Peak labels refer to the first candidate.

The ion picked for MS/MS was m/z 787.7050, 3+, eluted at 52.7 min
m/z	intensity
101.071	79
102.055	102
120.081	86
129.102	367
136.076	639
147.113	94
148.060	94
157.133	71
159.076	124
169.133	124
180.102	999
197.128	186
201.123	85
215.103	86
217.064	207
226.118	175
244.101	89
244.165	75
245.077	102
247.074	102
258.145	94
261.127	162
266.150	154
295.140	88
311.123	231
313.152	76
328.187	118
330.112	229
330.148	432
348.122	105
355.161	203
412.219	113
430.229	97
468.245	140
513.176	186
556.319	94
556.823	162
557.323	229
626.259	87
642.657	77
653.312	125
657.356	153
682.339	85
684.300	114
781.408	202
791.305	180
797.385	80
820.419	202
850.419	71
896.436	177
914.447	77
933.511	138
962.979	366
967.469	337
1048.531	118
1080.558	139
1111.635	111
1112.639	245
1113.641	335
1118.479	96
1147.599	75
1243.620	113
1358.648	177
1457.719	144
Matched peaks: 148.06 -> y(1), 311.12 -> y(2), 653.31 -> y(5), 781.41 -> y(6), 896.44 -> y(7), 967.47 -> y(8), 1080.56 -> y(9), 1243.62 -> y(10), 1358.65 -> y(11), 1457.72 -> y(12), 850.42 -> y(14)++, 914.45 -> y(15)++, 962.98 -> y(16)++, 791.31 -> b(6), 1118.48 -> b(9), 328.19 -> int. IVD, 355.16 -> int. PQE, 468.25 -> int. PQEI, 682.34 -> int. PQEIVD, 101.07 -> immonium Q, 102.06 -> immonium E, 136.08 -> immonium Y
Hits:
1. LM[Dioxidation]C[Carbamidomethyl]PQEIVDYIADKKDVYE (confidence 0.85)
Formula: C103H161N23O36S2 | Calculated mass: 2360.0916 Da | Precursor error: +0.7 ppm | Share of listed intensity explained: 36% | Backbone bonds with an ion: 14 of 18 | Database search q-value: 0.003 | Protein: Acyl carrier protein, mitochondrial (NDUFAB1, O14561) | Precursor neutral mass: 2360.093 Da

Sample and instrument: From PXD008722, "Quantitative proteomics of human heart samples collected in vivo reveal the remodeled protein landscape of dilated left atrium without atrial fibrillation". Sampled organism(s): Homo sapiens. Conditions of this sample: material: right atrium biopsy; clinical group: mitral valve regurgitation; fraction: 1. Protease used: trypsin. For these measurements the instrument was Q Exactive and fragmentation was done by HCD.